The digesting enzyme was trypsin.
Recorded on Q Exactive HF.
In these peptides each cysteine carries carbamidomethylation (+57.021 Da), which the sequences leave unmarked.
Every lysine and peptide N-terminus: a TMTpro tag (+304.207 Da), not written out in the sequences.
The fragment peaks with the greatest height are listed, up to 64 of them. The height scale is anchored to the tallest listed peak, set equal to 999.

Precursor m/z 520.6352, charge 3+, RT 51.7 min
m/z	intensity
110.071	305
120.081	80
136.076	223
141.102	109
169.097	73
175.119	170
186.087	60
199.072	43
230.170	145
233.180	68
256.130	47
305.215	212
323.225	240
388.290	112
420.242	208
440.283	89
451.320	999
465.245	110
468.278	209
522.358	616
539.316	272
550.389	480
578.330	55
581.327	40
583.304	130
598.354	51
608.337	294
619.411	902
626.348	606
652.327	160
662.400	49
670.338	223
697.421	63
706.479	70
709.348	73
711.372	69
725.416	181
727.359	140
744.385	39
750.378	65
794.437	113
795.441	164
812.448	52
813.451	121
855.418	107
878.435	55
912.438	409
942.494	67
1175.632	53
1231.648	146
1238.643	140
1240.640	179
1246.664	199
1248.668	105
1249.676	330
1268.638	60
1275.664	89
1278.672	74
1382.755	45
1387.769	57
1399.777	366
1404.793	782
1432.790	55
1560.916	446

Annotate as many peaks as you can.
451.320 -> y1, 522.358 -> y2, 619.411 -> y3, 468.278 -> b1, 539.316 -> b2, 626.348 -> b3, 725.416 -> b4, 812.448 -> b5, 608.337 -> b3-H2O, 794.437 -> b5-H2O, 440.283 -> a1, 598.354 -> a3, 697.421 -> a4, 136.076 -> Imm-Y, 305.215 -> cleaved tag

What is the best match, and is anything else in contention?
YASVSEPAK
Match confidence: 99%
Other candidates: -

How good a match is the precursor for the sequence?
The error is -0.9 ppm relative to the theoretical m/z of 520.6357.

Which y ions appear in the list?
y1, y2 and y3.

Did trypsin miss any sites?
Count: 0.